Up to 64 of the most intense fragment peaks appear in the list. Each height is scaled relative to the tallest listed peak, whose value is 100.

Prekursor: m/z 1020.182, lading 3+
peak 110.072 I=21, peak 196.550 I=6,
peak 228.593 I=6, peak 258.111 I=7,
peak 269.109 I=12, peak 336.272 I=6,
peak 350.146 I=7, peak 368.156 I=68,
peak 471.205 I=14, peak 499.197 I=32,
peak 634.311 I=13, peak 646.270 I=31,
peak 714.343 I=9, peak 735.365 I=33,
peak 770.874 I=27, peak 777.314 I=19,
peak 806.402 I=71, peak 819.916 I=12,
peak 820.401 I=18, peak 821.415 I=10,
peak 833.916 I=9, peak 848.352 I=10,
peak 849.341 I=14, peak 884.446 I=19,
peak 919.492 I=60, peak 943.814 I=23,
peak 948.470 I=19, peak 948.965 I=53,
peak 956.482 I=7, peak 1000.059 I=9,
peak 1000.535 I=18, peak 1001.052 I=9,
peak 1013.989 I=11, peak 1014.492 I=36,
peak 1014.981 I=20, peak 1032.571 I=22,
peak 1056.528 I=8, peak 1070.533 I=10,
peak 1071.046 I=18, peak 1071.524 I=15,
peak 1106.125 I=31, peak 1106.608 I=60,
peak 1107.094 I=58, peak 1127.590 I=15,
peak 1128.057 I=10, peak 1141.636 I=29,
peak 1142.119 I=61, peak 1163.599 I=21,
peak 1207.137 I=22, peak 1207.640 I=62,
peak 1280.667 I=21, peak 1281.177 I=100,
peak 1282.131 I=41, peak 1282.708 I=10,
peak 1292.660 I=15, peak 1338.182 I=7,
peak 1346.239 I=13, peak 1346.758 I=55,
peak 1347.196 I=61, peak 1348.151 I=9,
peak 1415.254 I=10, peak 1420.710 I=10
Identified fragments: no assignments
First choice: not identified
Neutral mass: 3057.524 Da

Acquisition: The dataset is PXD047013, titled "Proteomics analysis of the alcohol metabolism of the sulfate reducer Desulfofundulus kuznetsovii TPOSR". Origin (species): Desulfofundulus sp. TPOSR. Sample details: strain: TPOSR (DSM 110707); genome: GCF_011393055.1; material: cells; treatment: lactate (20 mM) as electron donor; time: mid-exponential phase. The digesting enzyme was trypsin. How were the spectra acquired? On Orbitrap Exploris 480, using HCD.